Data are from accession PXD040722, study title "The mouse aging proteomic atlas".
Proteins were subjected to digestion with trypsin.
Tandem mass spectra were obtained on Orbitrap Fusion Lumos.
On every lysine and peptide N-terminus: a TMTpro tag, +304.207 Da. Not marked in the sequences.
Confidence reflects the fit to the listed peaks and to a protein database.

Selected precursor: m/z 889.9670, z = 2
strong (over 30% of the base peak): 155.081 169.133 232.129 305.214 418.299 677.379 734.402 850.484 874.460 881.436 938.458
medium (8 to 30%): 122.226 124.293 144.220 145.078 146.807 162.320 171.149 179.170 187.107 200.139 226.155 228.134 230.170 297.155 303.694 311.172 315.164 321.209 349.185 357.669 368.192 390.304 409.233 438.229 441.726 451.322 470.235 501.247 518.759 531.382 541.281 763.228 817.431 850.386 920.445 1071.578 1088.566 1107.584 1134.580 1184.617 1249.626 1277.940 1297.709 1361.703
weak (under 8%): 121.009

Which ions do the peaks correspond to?
232.129 y2; 418.299 b1; 677.379 b4; 734.402 b5; 881.436 b6; 938.458 b7; 1134.580 b9; 1361.703 b11; 874.460 b7-CH4SO; 920.445 b7-H2O; 1184.617 b10-CH4SO; 1297.709 b11-CH4SO; 390.304 a1; 297.155 int NIS-H2O; 311.172 int PVN; 315.164 int NIS; 368.192 int GPVN; 305.214 whole tag

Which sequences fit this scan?
1. LSGDGM(+15.99)GPVNISVVN, 99%

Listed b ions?
b1, b4, b5, b6, b7, b9 and b11.